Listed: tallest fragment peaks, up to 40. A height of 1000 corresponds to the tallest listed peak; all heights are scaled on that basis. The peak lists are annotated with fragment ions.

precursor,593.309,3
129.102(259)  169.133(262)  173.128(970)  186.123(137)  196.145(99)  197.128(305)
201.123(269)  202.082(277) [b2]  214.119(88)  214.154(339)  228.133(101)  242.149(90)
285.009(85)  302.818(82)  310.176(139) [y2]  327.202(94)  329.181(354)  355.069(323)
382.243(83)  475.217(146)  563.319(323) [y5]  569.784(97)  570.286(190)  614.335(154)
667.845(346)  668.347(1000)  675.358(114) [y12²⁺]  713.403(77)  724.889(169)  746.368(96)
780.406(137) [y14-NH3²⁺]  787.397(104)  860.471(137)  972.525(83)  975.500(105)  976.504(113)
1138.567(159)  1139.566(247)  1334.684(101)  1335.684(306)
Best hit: SNLNPDAKEFVPGVKY (high, 90%)
Molecular formula: C81H124N20O25; Calculated mass: 1776.9046 Da; From protein: Polyadenylate-binding protein-interacting protein 2B (Paip2b, Q91W45); Position in protein: 121-136; Order taken from the database: S1-N2, L3-N4, P5-V11, P12-V14, K15-Y16
Likely also present: TVQIPVYDFVSHSRK (3+), giving b2 201.12, b3 329.18, y5 614.34, y6 713.40, y7 860.47, y8 975.50, y9 1138.57, y11 1334.68

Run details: Sampled organism(s): Mus musculus. Sample details: strain: NRAS-mutated mouse melanoma cells; material: cultured melanoma cells; medium: HAM F-12 with 10% fetal bovine serum; extract: anti-ARAF immunoprecipitation, on-bead tryptic digest. Digestion was done with trypsin. Spectra were acquired by HCD fragmentation; the instrument was Q Exactive HF-X.